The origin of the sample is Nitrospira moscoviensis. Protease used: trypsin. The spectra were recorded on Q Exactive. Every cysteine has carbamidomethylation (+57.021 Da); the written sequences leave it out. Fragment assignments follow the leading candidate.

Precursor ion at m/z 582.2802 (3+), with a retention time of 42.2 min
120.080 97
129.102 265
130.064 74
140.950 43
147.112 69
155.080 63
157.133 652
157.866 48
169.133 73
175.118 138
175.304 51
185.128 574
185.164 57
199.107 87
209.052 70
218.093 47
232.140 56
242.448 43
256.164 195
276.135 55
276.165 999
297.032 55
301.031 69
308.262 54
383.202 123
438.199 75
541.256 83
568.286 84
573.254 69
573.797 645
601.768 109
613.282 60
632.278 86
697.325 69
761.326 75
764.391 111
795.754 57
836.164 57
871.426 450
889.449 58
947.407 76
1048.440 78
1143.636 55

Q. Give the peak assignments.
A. 147.112: y1 +K | 438.199: y4 +SM(+15.99)G | 632.278: y6 +GH | 761.326: y7 +E | 947.407: y8 +W | 1048.440: y9 +T | 573.254: y10++ +P | 601.768: y11++ +G | 185.128: b2 +AL | 256.164: b3 +A | 129.102: y1-H2O | 568.286: y6-CH4SO | 697.325: y7-CH4SO | 541.256: y10-CH4SO++ | 157.133: a2

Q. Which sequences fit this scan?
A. ALALSSGPTWEGHSM(+15.99)GK
ID confidence: secure

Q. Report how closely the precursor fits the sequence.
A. Theoretical m/z = 582.2823, thus error = -3.6 ppm.